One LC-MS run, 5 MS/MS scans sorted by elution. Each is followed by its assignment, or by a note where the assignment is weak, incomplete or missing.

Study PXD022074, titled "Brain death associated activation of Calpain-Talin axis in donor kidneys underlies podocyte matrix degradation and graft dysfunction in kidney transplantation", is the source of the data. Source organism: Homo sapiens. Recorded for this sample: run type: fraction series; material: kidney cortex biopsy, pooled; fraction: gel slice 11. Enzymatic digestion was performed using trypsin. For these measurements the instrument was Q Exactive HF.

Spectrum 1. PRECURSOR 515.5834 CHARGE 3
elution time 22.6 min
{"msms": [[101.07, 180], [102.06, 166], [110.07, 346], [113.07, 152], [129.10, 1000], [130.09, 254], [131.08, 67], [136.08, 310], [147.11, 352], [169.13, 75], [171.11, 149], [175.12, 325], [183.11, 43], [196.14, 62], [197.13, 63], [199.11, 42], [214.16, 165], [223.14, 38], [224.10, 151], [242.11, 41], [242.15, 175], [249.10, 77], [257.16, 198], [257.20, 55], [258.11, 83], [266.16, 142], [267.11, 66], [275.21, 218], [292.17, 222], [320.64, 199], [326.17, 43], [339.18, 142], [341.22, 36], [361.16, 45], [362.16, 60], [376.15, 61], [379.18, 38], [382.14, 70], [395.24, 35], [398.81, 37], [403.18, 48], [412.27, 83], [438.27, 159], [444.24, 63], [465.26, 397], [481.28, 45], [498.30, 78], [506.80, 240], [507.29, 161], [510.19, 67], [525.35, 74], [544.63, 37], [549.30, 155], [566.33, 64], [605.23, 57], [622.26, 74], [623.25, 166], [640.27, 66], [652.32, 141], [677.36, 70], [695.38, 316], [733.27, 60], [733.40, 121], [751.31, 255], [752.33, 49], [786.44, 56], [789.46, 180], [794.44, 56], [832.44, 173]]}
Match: (ac)-AQHEDQVEQYKK, probability 0.85
Protein's organism: Homo sapiens
Fragment matches: {"101.07": "imm(Q)", "102.06": "imm(E)", "110.07": "imm(H)", "129.10": "y1-H2O", "130.09": "y1-NH3", "136.08": "imm(Y)", "147.11": "y1", "224.10": "b2-H2O", "242.11": "b2", "257.20": "y2-H2O", "275.21": "y2", "339.18": "y5-H2O++", "361.16": "b3-H2O", "376.15": "b6++", "379.18": "b3", "382.14": "internal-HED", "438.27": "y3", "510.19": "internal-QHED", "549.30": "y4-NH3", "566.33": "y4", "605.23": "b5-H2O", "623.25": "b5", "652.32": "y10++", "677.36": "y5-H2O", "695.38": "y5", "751.31": "b6", "794.44": "y6"}

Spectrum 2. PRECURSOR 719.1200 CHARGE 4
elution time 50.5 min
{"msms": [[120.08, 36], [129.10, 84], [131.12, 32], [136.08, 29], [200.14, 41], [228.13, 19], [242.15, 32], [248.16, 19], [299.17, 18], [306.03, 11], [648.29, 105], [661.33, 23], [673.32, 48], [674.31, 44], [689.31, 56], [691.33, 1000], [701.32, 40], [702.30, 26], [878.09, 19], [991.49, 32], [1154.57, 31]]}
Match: no peptide assigned

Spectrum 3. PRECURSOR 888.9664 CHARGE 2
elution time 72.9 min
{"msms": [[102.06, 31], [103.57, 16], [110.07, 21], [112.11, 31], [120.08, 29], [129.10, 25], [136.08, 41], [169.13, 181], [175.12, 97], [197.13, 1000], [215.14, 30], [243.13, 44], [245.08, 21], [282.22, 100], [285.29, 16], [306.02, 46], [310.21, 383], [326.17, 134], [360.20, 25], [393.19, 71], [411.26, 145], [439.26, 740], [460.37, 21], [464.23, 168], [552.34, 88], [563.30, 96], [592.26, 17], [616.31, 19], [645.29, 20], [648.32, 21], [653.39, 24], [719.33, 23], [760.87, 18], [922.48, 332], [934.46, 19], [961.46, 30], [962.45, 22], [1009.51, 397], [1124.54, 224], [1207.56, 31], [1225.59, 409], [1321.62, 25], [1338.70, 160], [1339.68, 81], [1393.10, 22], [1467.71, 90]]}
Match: (+26)-IGIELTDSPYVVASMR, probability 0.90
Protein's organism: Homo sapiens
Fragment matches: {"102.06": "imm(E)", "112.11": "a1", "136.08": "imm(Y)", "169.13": "a2", "175.12": "y1", "197.13": "b2", "215.14": "internal-LT", "243.13": "internal-IE", "282.22": "a3", "310.21": "b3", "393.19": "y3", "411.26": "a4", "439.26": "b4", "464.23": "y4", "552.34": "b5", "563.30": "y5", "653.39": "b6", "922.48": "y8", "1009.51": "y9", "1124.54": "y10", "1225.59": "y11", "1467.71": "y13"}

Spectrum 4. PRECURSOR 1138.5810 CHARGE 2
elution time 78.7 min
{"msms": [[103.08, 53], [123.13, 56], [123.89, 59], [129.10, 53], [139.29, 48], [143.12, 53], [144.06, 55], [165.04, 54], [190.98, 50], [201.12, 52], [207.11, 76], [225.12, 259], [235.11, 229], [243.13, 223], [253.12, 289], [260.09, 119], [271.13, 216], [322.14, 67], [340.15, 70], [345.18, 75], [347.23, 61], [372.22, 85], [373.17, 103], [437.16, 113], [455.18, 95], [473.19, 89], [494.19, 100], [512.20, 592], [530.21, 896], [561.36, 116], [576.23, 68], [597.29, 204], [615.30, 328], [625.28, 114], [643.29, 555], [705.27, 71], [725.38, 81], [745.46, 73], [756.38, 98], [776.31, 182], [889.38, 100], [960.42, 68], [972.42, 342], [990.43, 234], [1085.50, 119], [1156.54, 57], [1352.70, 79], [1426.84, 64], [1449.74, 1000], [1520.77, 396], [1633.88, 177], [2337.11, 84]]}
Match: (ac)-EVSDGIIAPGYEEEALTILSK, probability 0.35
Fragment matches: {"129.10": "y1-H2O", "144.06": "a1", "201.12": "internal-LS", "243.13": "a2", "253.12": "b2-H2O", "260.09": "internal-SDG", "271.13": "b2", "340.15": "b3-H2O", "347.23": "y3", "373.17": "internal-SDGI", "455.18": "b4-H2O", "473.19": "b4", "512.20": "b5-H2O", "530.21": "b5", "561.36": "y5", "576.23": "internal-PGYEE", "615.30": "a6", "625.28": "b6-H2O", "643.29": "b6", "705.27": "internal-PGYEEE", "725.38": "y13++", "756.38": "b7", "1352.70": "y12", "1449.74": "y13", "1520.77": "y14", "1633.88": "y15"}

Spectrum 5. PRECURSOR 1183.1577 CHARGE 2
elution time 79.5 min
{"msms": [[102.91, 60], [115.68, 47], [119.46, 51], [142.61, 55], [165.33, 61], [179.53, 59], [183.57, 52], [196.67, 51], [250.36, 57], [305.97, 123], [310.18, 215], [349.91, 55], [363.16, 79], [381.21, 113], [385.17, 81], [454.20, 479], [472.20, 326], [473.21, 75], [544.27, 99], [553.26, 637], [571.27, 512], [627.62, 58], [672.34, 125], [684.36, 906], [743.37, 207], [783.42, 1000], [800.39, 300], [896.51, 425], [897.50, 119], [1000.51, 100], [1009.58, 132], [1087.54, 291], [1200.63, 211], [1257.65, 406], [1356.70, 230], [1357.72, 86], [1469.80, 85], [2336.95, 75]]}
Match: (ac)-IDNSVLVLIVGLSTVGAGAYAYK, probability 0.90
Protein's organism: Homo sapiens
Fragment matches: {"310.18": "y2", "363.16": "internal-AGAY", "381.21": "y3", "385.17": "b3", "454.20": "b4-H2O", "472.20": "b4", "544.27": "y4", "553.26": "b5-H2O", "571.27": "b5", "672.34": "y6", "684.36": "b6", "743.37": "y7", "783.42": "b7", "800.39": "y8", "896.51": "b8", "1000.51": "y10", "1009.58": "b9", "1087.54": "y11", "1200.63": "y12", "1257.65": "y13", "1356.70": "y14", "1469.80": "y15"}